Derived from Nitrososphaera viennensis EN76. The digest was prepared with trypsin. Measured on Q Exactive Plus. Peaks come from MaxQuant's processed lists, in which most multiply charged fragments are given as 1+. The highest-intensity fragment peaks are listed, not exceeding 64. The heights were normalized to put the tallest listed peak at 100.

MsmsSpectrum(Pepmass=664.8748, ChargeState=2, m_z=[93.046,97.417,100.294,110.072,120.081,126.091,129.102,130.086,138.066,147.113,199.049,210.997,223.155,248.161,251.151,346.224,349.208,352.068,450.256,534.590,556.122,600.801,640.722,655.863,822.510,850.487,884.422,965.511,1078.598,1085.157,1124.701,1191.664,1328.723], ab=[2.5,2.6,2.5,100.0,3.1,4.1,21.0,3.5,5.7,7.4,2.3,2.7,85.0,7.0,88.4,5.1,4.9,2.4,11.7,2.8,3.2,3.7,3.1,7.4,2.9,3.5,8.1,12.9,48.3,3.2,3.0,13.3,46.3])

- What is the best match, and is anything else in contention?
  HLLDSVTLTTTK, secure

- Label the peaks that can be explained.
  Imm-H: 110.072
b2: 251.151
a2: 223.155
y10: 1078.598
y1-H2O: 129.102
y9: 965.511
y4: 450.256
prec-H2O(2+): 655.863
y1: 147.113
y2: 248.161
b3-H2O: 346.224
y3: 349.208
y8: 850.487
y1-NH3: 130.086

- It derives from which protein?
  L-aspartate dehydrogenase (nadX, A0A060HLV1), residues 144 to 155.